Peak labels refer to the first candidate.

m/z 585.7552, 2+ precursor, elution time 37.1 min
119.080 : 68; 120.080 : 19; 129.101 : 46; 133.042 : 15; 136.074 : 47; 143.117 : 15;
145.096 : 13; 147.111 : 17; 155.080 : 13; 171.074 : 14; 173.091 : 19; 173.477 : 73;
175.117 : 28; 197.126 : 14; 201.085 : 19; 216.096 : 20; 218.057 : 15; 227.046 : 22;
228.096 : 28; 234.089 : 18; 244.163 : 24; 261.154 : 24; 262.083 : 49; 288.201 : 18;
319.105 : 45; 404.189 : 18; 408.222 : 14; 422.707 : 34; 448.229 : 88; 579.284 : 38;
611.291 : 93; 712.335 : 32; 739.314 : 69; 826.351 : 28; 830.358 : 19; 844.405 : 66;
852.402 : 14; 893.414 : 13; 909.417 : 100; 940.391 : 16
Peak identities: y1 147.111, y2 261.154, y3 408.222, y5 579.284, y6 739.314, y7 852.402, y8 909.417, b2 262.083, b3 319.105, y1-H2O 129.101, a2 234.089, imm F 120.080, imm C(cam) 133.042
Sequence: TC(+57.02)GIC(+57.02)GNFNK
Certainty: very high, 99%
Mods: carbamidomethylation on C2 and carbamidomethylation on C5 | Calculated mass: 1169.4958 Da | Error: +0.1 ppm | Intensity explained: 35% | Backbone bonds with an ion: 7 of 9 | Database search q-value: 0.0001 | Observed mass: 1169.496 Da

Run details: Source species: Labeo rohita. Conditions of this sample: material: intestine tissue; treatment: vehicle (PBS injection); time: 48 hours post infection. The sample was digested using trypsin. Which instrument and fragmentation? Orbitrap Fusion and HCD.